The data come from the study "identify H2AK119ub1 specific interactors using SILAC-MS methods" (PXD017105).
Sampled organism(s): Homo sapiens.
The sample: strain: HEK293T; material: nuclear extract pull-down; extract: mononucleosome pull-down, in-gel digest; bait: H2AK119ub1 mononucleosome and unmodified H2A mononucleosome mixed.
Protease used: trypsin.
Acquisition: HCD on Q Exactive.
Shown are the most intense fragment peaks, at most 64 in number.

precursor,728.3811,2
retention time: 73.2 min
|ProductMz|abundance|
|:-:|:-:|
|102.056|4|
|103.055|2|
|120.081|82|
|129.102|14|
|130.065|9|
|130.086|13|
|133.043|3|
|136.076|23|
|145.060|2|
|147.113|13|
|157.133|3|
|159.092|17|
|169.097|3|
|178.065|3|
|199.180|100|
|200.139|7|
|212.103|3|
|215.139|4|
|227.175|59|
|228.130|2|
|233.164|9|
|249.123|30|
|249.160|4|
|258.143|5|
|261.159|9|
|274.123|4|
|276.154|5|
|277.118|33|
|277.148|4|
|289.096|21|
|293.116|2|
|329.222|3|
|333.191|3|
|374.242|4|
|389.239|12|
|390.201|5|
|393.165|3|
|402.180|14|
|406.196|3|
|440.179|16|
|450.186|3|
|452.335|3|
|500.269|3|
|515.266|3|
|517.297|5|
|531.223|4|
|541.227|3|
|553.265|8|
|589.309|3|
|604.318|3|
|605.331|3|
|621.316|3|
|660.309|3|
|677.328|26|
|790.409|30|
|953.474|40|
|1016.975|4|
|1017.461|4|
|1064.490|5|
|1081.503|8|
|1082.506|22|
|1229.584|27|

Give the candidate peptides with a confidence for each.
#1 LLFEYLC(cam)QLEK, near certain

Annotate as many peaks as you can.
102.056	Imm-E
120.081	Imm-F
129.102	y1-H2O
130.086	y1-NH3
133.043	Imm-C(cam)
136.076	Imm-Y
147.113	y1
199.180	a2
227.175	b2
233.164	internal LF-CO
249.123	internal FE-CO
258.143	y2-H2O
261.159	internal LF
274.123	internal LC(cam)
276.154	y2
277.118	internal FE
289.096	internal C(cam)Q
374.242	b3
389.239	y3
390.201	internal LFE
402.180	internal LC(cam)Q
406.196	internal EYL
440.179	internal FEY
500.269	y4-NH3
515.266	internal LC(cam)QL
517.297	y4
531.223	internal C(cam)QLE
553.265	internal LFEY
677.328	y5
790.409	y6
953.474	y7
1229.584	y9

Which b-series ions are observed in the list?
b2 and b3.

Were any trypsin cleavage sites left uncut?
Zero missed sites.